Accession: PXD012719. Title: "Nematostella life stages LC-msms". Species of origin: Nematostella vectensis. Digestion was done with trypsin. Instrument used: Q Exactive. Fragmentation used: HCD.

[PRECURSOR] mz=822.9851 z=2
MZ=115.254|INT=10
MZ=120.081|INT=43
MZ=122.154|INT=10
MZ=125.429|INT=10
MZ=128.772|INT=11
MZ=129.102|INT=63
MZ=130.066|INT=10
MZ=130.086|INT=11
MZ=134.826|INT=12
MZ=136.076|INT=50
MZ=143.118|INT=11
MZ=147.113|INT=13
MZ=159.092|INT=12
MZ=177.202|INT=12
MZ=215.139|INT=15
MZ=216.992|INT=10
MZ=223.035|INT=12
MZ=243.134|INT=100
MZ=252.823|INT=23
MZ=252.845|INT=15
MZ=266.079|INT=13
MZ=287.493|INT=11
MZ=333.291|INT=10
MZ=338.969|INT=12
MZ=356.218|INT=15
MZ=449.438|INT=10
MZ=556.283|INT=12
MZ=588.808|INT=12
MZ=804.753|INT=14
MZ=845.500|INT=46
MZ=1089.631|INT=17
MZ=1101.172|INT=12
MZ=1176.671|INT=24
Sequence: LEILSMINVGLTTLK, strong
Mods: none; Formula: C74H133N17O22S; Calculated monoisotopic mass: 1643.9532 Da; Error: +1.5 ppm; Matched intensity: 46%; Protein: Acidic leucine-rich nuclear phosphoprotein 32 family member A (NEMVEDRAFT_v1g104042, A7S469); Species: Nematostella vectensis; Observed mass: 1643.956 Da; Residues whose order the peaks leave open: L1-E2, M6-I7, N8-L14
Annotation: y1-H2O (129.10), y1-NH3 (130.09), y1 (147.11), a2 (215.14), b2 (243.13), b3 (356.22), y8 (845.50), y10 (1089.63), y11 (1176.67)